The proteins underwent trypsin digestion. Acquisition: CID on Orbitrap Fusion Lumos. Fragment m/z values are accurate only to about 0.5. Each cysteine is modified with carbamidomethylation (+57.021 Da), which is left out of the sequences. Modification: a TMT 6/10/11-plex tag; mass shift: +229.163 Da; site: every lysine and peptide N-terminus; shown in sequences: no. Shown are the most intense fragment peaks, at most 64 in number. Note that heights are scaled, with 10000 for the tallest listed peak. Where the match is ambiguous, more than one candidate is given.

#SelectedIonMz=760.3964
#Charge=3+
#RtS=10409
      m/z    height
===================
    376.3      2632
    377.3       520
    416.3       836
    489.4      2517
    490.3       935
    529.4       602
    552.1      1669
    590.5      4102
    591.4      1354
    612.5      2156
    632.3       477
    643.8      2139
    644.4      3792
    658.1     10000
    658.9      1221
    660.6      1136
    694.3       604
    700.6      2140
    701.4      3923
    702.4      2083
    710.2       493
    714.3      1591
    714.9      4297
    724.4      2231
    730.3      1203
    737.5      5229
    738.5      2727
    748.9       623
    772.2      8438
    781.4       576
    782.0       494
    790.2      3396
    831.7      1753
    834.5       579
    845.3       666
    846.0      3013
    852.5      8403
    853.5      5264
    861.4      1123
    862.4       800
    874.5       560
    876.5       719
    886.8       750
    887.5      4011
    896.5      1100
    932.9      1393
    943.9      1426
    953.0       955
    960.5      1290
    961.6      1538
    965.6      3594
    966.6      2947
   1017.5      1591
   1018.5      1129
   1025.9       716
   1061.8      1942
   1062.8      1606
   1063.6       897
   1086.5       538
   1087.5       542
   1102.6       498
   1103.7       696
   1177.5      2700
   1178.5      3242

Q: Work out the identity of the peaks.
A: 376.3 (y1 +K), 489.4 (y2 +L), 590.5 (y3 +T), 737.5 (y4 +F), 852.5 (y5 +D), 965.6 (y6 +L), 1102.6 (y7 +H), 552.1 (y7^2), 660.6 (y9^2 +GC), 790.2 (y11^2 +CV), 932.9 (y14^2 +IGD), 416.3 (b1 +W), 529.4 (b2 +I), 701.4 (b4 +GD), 861.4 (b5 +C), 960.5 (b6 +V), 1017.5 (b7 +G), 1177.5 (b8 +C), 658.1 (b9^2 +H), 714.3 (b10^2 +L), 772.2 (b11^2 +D), 845.3 (b12^2 +F), 834.5 (y5-H2O), 377.3 (y1+i), 490.3 (y2+i), 591.4 (y3+i), 702.4 (b4+i), 738.5 (y4+i), 853.5 (y5+i), 862.4 (b5+i), 1018.5 (b7+i)

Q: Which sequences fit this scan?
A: WIGDCVGCHLDFTLK 99%

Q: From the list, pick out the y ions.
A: y1, y2, y3, y4, y5, y6, y7, y9, y11 and y14.

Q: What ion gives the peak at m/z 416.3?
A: The m/z 416.3 peak is b1, meaning the first residue (W), charge 1+.